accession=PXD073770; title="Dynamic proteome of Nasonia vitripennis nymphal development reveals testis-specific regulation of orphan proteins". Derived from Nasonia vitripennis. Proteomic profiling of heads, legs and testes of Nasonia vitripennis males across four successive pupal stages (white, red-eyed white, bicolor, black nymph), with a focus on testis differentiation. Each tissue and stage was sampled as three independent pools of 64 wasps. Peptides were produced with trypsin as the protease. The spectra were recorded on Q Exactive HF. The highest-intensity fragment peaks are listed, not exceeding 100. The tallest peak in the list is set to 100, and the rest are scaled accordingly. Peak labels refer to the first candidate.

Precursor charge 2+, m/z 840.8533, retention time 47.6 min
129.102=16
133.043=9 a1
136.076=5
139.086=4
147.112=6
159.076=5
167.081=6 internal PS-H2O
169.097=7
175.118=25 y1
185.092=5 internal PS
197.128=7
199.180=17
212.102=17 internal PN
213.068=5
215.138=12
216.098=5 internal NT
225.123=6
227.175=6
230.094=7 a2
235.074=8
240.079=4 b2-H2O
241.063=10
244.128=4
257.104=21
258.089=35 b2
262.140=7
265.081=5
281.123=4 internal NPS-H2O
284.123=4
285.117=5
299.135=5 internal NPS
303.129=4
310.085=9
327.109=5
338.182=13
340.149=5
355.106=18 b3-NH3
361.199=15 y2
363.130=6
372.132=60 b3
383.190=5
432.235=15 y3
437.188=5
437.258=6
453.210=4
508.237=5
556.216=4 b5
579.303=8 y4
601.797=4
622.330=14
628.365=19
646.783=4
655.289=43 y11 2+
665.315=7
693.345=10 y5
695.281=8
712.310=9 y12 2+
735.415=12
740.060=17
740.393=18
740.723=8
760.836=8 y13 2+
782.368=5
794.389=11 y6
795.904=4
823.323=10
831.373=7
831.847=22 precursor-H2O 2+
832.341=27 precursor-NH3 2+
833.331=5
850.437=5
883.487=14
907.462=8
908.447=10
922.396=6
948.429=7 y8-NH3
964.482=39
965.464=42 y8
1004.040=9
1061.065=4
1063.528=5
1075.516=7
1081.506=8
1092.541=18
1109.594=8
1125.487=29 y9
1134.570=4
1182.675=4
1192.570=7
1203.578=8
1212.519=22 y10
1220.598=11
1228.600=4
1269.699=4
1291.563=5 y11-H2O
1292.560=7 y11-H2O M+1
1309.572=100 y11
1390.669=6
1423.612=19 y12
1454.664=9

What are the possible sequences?
  C[Carbamidomethyl]PNPSC[Carbamidomethyl]GNTNFAWR: 99%
Apparently also in the isolation window: IISM[Oxidation]QQGGDLGQVYR [z=2] - b2 227.175, y2 338.182, y5 622.330, y6 735.415, y7 850.437, y8 907.462, y9 964.482, y10 1092.541, y11 1220.598, y13 1454.664